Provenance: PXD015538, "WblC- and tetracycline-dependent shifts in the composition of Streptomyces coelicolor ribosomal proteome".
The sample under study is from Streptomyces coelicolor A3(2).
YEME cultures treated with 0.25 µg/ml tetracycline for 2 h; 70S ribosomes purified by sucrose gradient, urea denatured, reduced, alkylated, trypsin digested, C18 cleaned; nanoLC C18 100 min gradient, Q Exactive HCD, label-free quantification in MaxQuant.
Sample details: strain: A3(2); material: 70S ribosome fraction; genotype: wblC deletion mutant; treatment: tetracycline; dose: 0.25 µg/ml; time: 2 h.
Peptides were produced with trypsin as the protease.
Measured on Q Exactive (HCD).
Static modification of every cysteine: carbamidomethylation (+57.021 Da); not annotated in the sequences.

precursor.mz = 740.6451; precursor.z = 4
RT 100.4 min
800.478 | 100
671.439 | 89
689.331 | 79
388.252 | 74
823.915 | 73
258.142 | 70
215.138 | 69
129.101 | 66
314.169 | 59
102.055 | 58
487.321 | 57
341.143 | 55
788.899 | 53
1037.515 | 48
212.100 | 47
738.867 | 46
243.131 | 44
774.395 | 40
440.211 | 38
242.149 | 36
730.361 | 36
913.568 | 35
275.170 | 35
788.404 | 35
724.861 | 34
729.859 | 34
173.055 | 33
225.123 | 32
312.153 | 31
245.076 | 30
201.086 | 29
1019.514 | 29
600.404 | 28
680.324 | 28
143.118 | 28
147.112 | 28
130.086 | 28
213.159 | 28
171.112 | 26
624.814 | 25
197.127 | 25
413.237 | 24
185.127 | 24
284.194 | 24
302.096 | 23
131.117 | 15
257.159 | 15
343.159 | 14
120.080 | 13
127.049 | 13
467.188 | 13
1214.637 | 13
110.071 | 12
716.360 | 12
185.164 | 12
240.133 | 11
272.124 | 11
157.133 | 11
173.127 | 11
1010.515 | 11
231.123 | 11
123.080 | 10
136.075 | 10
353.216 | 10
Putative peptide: ELSIKHDVDPNEVVAVGDEIEALVLQK
Assignment confidence: 99%
Modifications: none; Chemical formula: C130H215N33O45; Theoretical neutral mass: 2958.5550 Da; Precursor mass error: -1.2 ppm; Share of listed intensity explained: 90%; Cleavages seen: 16 of 26; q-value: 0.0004; From protein: Small ribosomal subunit protein bS1 (rpsA, Q9S2K5); Location: 70-96; Measured neutral mass: 2958.551 Da
What each peak is:
ion	m/z
a(1)	102.055
imm(H)	110.071
y(1)-H2O	129.101
y(1)-NH3	130.086
int VA-CO	143.118
y(1)	147.112
int AL-CO	157.133
int VA	171.112
int GD	173.055
int AL	185.127
int LV-CO	185.164
int EA	201.086
int PN	212.100
int LV	213.159
a(2)	215.138
b(2)-H2O	225.123
int LQ	242.149
b(2)	243.131
int DE	245.076
y(2)-H2O	257.159
y(2)-NH3	258.142
int VGD	272.124
y(2)	275.170
int ALV	284.194
int GDE	302.096
b(3)-H2O	312.153
int IEA	314.169
int PNE	341.143
int NEV	343.159
y(3)	388.252
int EALV	413.237
int PNEV	440.211
int HDVD	467.188
y(4)	487.321
y(5)	600.404
b(11)²⁺	624.814
y(6)	671.439
b(12)-H2O²⁺	680.324
b(12)²⁺	689.331
b(13)-H2O²⁺	729.859
b(13)-NH3²⁺	730.361
b(13)²⁺	738.867
b(14)²⁺	788.404
b(14)²⁺+i	788.899
y(7)	800.478
b(15)²⁺	823.915
y(8)	913.568
y(19)-H2O²⁺	1010.515
b(9)-H2O	1019.514
b(9)	1037.515
y(11)	1214.637